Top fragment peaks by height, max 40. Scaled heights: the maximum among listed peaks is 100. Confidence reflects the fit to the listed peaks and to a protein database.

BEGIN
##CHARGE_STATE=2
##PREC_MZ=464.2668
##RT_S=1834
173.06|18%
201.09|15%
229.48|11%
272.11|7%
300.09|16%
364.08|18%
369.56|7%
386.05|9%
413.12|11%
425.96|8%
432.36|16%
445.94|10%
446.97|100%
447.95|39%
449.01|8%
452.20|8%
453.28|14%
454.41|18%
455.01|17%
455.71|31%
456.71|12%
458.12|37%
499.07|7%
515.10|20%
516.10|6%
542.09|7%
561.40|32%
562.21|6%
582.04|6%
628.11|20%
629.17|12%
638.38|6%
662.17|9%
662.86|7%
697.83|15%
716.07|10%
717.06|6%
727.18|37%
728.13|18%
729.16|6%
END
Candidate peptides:
1. SIVLENPR [0.99]
PTMs: none; Formula: C40H70N12O13; Calculated mass: 926.5185 Da; Mass error: +0.6 ppm; Matched intensity: 32%; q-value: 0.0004; Observed mass: 926.519 Da
Ion assignments: 173.06 (a2); 201.09 (b2); 300.09 (b3); 364.08 (y6^2+); 386.05 (y3); 413.12 (b4); 455.01 (precursor-H2O^2+); 515.10 (y4); 516.10 (y4 iso1); 542.09 (b5); 628.11 (y5); 727.18 (y6); 728.13 (y6 iso1)

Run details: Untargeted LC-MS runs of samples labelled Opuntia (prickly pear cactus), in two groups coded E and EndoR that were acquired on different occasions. Digestion protease: trypsin. The spectra were recorded with CID fragmentation. Expect fragment mass errors of up to 0.5 m/z.